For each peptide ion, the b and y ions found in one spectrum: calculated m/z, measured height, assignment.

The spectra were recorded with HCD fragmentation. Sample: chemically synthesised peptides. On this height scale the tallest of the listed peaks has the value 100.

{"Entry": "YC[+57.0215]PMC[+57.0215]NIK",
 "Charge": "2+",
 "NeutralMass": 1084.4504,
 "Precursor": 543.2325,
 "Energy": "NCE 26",
 "ms2": [[922.394, 2.10, "y_7"], [762.364, 100.00, "y_6"], [665.311, 1.92, "y_5"], [534.270, 3.93, "y_4"], [461.701, 7.92, "y_7(2+)"], [381.685, 11.26, "y_6(2+)"], [374.240, 1.12, "y_3"], [324.101, 28.96, "b_2"], [147.113, 2.97, "y_1"]]}

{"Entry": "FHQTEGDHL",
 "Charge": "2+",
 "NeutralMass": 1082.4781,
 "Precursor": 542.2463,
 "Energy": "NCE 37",
 "ms2": [[815.332, 8.83, "b_7"], [799.358, 10.33, "y_7"], [671.299, 18.55, "y_6"], [643.283, 1.02, "b_5"], [570.252, 7.58, "y_5"], [476.699, 1.13, "b_8(2+)"], [468.712, 12.37, "y_8(2+)"], [441.209, 16.46, "y_4"], [413.193, 16.53, "b_3"], [384.188, 4.90, "y_3"], [285.135, 100.00, "b_2"], [269.161, 40.48, "y_2"], [221.108, 0.91, "y_4(2+)"], [132.102, 0.96, "y_1"]]}

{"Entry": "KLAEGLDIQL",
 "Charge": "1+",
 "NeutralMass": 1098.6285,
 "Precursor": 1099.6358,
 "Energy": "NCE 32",
 "ms2": [[971.541, 2.14, "y_9"], [968.541, 30.88, "b_9"], [858.457, 4.52, "y_8"], [840.483, 59.62, "b_8"], [787.420, 2.46, "y_7"], [727.398, 100.00, "b_7"], [612.372, 37.40, "b_6"], [499.287, 8.73, "b_5"], [442.266, 13.87, "b_4"], [373.245, 2.02, "y_3"], [313.223, 8.89, "b_3"], [260.160, 8.13, "y_2"], [242.186, 3.57, "b_2"]]}

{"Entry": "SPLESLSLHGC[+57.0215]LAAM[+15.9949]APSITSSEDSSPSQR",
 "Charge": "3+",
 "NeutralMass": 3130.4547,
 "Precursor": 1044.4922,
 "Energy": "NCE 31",
 "ms2": [[1695.749, 3.22, "y_16"], [1654.793, 17.64, "b_16"], [1583.756, 10.68, "b_15"], [1548.714, 17.88, "y_15"], [1477.677, 90.23, "y_14"], [1436.720, 20.01, "b_14"], [1380.624, 21.18, "y_13"], [1365.683, 22.79, "b_13"], [1294.646, 26.25, "b_12"], [1293.592, 22.64, "y_12"], [1180.508, 100.00, "y_11"], [1079.460, 66.60, "y_10"], [1070.524, 3.40, "b_21(2+)"], [1021.531, 3.81, "b_10"], [992.428, 43.60, "y_9"], [964.510, 13.40, "b_9"], [905.396, 21.91, "y_8"], [827.900, 3.61, "b_16(2+)"], [792.381, 15.59, "b_15(2+)"], [776.353, 29.22, "y_7"], [774.860, 4.01, "y_15(2+)"], [739.342, 27.08, "y_14(2+)"], [718.864, 26.15, "b_14(2+)"], [683.345, 27.64, "b_13(2+)"], [661.326, 56.25, "y_6"], [647.827, 20.87, "b_12(2+)"], [627.335, 7.97, "b_6"], [591.285, 14.36, "b_11(2+)"], [574.294, 18.41, "y_5"], [514.251, 3.02, "b_5"], [487.262, 38.55, "y_4"], [427.219, 23.12, "b_4"], [298.176, 22.51, "b_3"], [185.092, 30.47, "b_2"], [175.119, 8.69, "y_1"]]}

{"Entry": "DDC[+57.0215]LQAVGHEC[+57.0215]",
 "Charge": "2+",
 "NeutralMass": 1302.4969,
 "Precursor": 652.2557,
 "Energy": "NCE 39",
 "ms2": [[1073.450, 0.47, "y_9"], [913.420, 3.81, "y_8"], [800.336, 3.55, "y_7"], [703.272, 2.45, "b_6"], [672.277, 23.84, "y_6"], [632.234, 1.59, "b_5"], [601.240, 24.19, "y_5"], [504.176, 6.04, "b_4"], [502.171, 66.89, "y_4"], [445.150, 61.43, "y_3"], [391.092, 100.00, "b_3"], [308.091, 19.58, "y_2"], [301.124, 0.95, "y_5(2+)"], [231.061, 48.00, "b_2"], [179.048, 27.22, "y_1"]]}

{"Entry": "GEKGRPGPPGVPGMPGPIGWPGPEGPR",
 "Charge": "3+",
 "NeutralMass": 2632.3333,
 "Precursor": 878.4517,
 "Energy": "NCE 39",
 "ms2": [[1601.789, 5.11, "y_16"], [1471.747, 4.69, "b_16"], [1317.673, 34.59, "b_14"], [1316.675, 43.65, "y_13"], [1219.622, 20.12, "y_12"], [1186.633, 9.27, "b_13"], [1162.600, 17.18, "y_11"], [1065.548, 10.08, "y_10"], [1032.558, 17.27, "b_11"], [952.464, 48.93, "y_9"], [933.490, 11.32, "b_10"], [895.442, 13.27, "y_8"], [879.443, 5.28, "y_18(2+)"], [736.377, 3.19, "b_16(2+)"], [709.363, 100.00, "y_7"], [659.340, 7.17, "b_14(2+)"], [658.841, 5.21, "y_13(2+)"], [612.310, 9.67, "y_6"], [610.315, 4.23, "y_12(2+)"], [593.820, 3.45, "b_13(2+)"], [555.289, 8.51, "y_5"], [528.289, 10.53, "b_5"], [516.783, 7.88, "b_11(2+)"], [467.249, 7.47, "b_10(2+)"], [355.185, 4.38, "y_7(2+)"], [329.193, 26.86, "y_3"], [272.172, 4.83, "y_2"], [187.071, 3.35, "b_2"], [175.119, 19.41, "y_1"]]}

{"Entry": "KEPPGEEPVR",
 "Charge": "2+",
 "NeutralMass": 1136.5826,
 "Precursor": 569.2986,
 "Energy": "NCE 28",
 "ms2": [[1009.495, 4.61, "y_9"], [880.452, 20.15, "y_8"], [783.400, 4.26, "y_7"], [505.251, 3.23, "y_9(2+)"], [440.730, 100.00, "y_8(2+)"], [392.203, 3.45, "y_7(2+)"], [371.240, 2.19, "y_3"], [355.198, 1.27, "b_3"], [258.145, 2.08, "b_2"], [175.119, 1.64, "y_1"]]}

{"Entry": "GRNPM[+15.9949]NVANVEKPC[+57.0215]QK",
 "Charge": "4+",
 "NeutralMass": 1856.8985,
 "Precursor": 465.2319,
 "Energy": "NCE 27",
 "ms2": [[1073.541, 1.68, "y_9"], [1002.504, 2.87, "y_8"], [888.461, 6.21, "y_7"], [789.392, 13.56, "y_6"], [717.347, 2.28, "y_12(2+)"], [686.304, 14.88, "b_6"], [660.350, 8.83, "y_5"], [643.830, 29.66, "y_11(2+)"], [586.808, 16.27, "y_10(2+)"], [572.261, 12.43, "b_5"], [537.274, 100.00, "y_9(2+)"], [535.264, 1.75, "b_10(2+)"], [532.255, 26.20, "y_4"], [510.918, 19.87, "y_13(3+)"], [501.755, 27.64, "y_8(2+)"], [475.242, 6.95, "b_13(3+)"], [444.734, 11.59, "y_7(2+)"], [428.708, 1.94, "b_8(2+)"], [395.200, 3.01, "y_6(2+)"], [393.190, 15.76, "b_7(2+)"], [343.656, 8.47, "b_6(2+)"], [330.679, 2.44, "y_5(2+)"], [328.173, 54.44, "b_3"], [286.634, 5.72, "b_5(2+)"], [214.130, 4.93, "b_2"], [213.116, 2.14, "b_4(2+)"], [147.113, 15.15, "y_1"]]}

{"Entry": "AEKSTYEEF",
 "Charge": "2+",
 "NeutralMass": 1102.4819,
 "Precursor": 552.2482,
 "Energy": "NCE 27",
 "ms2": [[1032.452, 1.17, "y_8"], [938.410, 19.53, "b_8"], [903.409, 11.41, "y_7"], [809.368, 20.52, "b_7"], [775.314, 0.81, "y_6"], [688.282, 0.29, "y_5"], [680.325, 10.58, "b_6"], [587.235, 1.35, "y_4"], [517.262, 4.87, "b_5"], [516.730, 0.24, "y_8(2+)"], [469.709, 4.48, "b_8(2+)"], [424.171, 2.35, "y_3"], [416.214, 3.06, "b_4"], [405.187, 7.64, "b_7(2+)"], [340.666, 1.35, "b_6(2+)"], [329.182, 3.31, "b_3"], [295.129, 10.63, "y_2"], [201.087, 14.93, "b_2"], [166.086, 100.00, "y_1"]]}

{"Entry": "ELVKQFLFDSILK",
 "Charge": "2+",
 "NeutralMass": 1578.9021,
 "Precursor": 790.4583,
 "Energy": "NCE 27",
 "ms2": [[1433.804, 11.99, "b_12"], [1337.783, 11.74, "y_11"], [1320.720, 19.70, "b_11"], [1238.714, 47.95, "y_10"], [1207.636, 6.04, "b_10"], [1120.604, 28.32, "b_9"], [1110.619, 92.68, "y_9"], [1005.577, 4.16, "b_8"], [982.561, 85.60, "y_8"], [858.508, 13.22, "b_7"], [835.492, 39.99, "y_7"], [745.424, 10.90, "b_6"], [725.937, 21.23, "y_12(2+)"], [722.408, 35.40, "y_6"], [669.395, 64.60, "y_11(2+)"], [660.864, 5.69, "b_11(2+)"], [619.861, 100.00, "y_10(2+)"], [604.322, 16.74, "b_10(2+)"], [598.356, 27.25, "b_5"], [575.340, 21.69, "y_5"], [560.805, 5.01, "b_9(2+)"], [470.297, 13.55, "b_4"], [460.313, 47.53, "y_4"], [373.281, 3.73, "y_3"], [342.202, 24.87, "b_3"], [260.197, 41.04, "y_2"], [243.134, 60.01, "b_2"], [147.113, 25.37, "y_1"]]}